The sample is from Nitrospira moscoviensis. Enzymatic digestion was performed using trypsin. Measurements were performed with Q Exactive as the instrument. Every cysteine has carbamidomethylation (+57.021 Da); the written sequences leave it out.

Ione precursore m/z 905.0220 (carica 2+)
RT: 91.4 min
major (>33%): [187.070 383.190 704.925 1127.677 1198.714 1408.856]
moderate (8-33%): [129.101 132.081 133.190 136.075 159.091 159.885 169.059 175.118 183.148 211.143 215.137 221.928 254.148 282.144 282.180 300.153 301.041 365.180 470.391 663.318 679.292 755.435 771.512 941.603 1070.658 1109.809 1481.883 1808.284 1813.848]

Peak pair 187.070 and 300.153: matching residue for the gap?
Peak-to-peak difference 113.083; matches leucine or isoleucine (L/I), residue mass 113.084.

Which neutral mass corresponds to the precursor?
M = (m/z − 1.00728) × 2 = 1808.029 Da.

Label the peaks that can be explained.
771.512 y6, 941.603 y8 +GL, 1070.658 y9 +E, 1127.677 y10 +G, 1198.714 y11 +A, 1408.856 y13 +PL, 704.925 y13 2+, 187.070 b2 +EG, 300.153 b3 +L, 129.101 y1-H2O, 169.059 b2-H2O, 282.144 b3-H2O, 383.190 b4-H2O, 183.148 internal-PL-CO, 211.143 internal-PL, 215.137 internal-LT, 282.180 internal-PLA

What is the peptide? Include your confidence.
{"EGLTPLAGEGLLELIRK": "99%"}

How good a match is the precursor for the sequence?
The m/z should be 905.0277 in theory, so the error is -6.2 ppm.